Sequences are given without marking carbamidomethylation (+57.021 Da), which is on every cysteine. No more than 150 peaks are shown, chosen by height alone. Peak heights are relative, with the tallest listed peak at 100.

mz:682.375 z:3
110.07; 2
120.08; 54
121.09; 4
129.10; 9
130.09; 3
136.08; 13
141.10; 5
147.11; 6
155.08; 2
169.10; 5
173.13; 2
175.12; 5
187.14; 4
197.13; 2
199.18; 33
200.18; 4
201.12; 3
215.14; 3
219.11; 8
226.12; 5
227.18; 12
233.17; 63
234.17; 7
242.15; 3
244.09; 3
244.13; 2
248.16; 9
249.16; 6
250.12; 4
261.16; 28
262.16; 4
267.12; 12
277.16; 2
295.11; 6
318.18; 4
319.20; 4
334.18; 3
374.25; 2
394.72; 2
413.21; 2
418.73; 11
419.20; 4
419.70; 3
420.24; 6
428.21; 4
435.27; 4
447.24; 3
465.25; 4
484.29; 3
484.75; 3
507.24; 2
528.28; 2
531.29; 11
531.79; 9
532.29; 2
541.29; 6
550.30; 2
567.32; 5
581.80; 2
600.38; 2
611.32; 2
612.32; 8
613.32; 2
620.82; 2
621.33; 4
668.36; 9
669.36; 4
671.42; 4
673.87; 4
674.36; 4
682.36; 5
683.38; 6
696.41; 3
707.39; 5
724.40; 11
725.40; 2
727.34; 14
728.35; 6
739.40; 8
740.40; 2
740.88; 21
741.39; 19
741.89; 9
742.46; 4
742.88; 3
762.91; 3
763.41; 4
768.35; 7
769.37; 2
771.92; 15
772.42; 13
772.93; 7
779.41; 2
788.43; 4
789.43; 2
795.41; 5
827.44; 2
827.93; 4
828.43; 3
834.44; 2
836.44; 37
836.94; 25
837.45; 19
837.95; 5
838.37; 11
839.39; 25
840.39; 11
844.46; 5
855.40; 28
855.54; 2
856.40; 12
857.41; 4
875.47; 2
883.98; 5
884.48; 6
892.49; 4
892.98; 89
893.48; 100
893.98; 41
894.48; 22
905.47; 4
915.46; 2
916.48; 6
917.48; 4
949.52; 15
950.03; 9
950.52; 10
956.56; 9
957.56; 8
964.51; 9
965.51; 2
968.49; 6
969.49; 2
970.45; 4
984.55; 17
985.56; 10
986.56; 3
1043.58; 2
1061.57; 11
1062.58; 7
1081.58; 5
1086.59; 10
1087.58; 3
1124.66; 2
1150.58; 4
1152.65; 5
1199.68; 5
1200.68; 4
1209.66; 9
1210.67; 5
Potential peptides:
- FLLEERPVPAGPATFTATK	99%
Backbone bonds with an ion: 17 of 18 | Measured neutral mass: 2044.103 Da | Residues whose order the peaks leave open: P7-V8
What each peak is: 147.11: y1+, 248.16: y2+, 319.20: y3+, 420.24: y4+, 567.32: y5+, 668.36: y6+, 739.40: y7+, 836.44: y8+, 418.73: y8++, 447.24: y9++, 964.51: y10+, 1061.57: y11+, 531.29: y11++, 707.39: y14++, 771.92: y15++, 892.98: y17++, 949.52: y18++, 261.16: b2+, 374.25: b3+, 788.43: b6+, 394.72: b6++, 984.55: b8+, 1152.65: b10+, 1209.66: b11+, 129.10: y1-H2O+, 130.09: y1-NH3+, 875.47: y9-H2O+, 762.91: y15-H2O++, 763.41: y15-NH3++, 827.44: y16-H2O++, 827.93: y16-NH3++, 883.98: y17-H2O++, 884.48: y17-NH3++, 233.17: a2+, 956.56: a8+, 1124.66: a10+, 141.10: int. PA-CO, 155.08: int. GP, 169.10: int. PA, 197.13: int. PV, 199.18: int. LL-CO, 226.12: int. PAG, 227.18: int. LL, 528.28: int. LEER, 120.08: F immonium, 121.09: F immonium isotope, 200.18: int. LL-CO isotope, 234.17: a2+ isotope, 262.16: b2+ isotope, 531.79: y11++ isotope, 532.29: y11++ 2nd isotope, 669.36: y6+ isotope, 740.40: y7+ isotope, 772.42: y15++ isotope, 772.93: y15++ 2nd isotope, 789.43: b6+ isotope, 828.43: y16-NH3++ isotope, 837.45: y8+ isotope, 893.48: y17++ isotope, 893.98: y17++ 2nd isotope, 894.48: y17++ 3rd isotope, 950.03: y18++ isotope, 957.56: a8+ isotope, 965.51: y10+ isotope, 985.56: b8+ isotope, 986.56: b8+ 2nd isotope, 1062.58: y11+ isotope, 1210.67: b11+ isotope

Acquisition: Species of origin: Homo sapiens. Fragmentation used: HCD.